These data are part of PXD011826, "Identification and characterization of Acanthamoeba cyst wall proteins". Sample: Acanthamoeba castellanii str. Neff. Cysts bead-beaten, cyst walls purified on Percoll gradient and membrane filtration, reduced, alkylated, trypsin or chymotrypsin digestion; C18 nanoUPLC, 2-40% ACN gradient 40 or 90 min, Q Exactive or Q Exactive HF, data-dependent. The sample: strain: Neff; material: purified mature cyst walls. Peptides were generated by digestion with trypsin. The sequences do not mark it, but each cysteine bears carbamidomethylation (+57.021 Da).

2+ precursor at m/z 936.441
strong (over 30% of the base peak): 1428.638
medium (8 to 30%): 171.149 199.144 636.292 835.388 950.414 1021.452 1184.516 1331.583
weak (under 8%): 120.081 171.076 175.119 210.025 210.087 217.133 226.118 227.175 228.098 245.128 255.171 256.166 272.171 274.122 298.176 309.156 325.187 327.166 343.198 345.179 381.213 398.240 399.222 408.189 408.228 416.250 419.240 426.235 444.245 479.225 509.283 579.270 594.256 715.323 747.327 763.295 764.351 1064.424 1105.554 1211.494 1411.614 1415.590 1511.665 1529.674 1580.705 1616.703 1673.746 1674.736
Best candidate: VVGSTPFYADAQGCFPR - 0.99
Modifications: only the fixed ones; Molecular formula: C84H122N22O25S; Precursor neutral mass: 1870.867 Da; Order not shown by the fragments: none
Peak identities:
120.081	immonium F
171.149	a2
175.119	y1
199.144	b2
217.133	int PF-CO
245.128	int PF
256.166	b3
272.171	y2
325.187	b4-H2O
343.198	b4
345.179	int VGST
408.189	int PFY
416.250	a5
419.240	y3
426.235	b5-H2O
444.245	b5
579.270	y4
594.256	int PFYAD
636.292	y5
747.327	y6-NH3
764.351	y6
835.388	y7
950.414	y8
1021.452	y9
1184.516	y10
1331.583	y11
1411.614	y12-NH3
1428.638	y12
1511.665	y13-H2O
1529.674	y13
1616.703	y14
1673.746	y15
1674.736	y15 iso1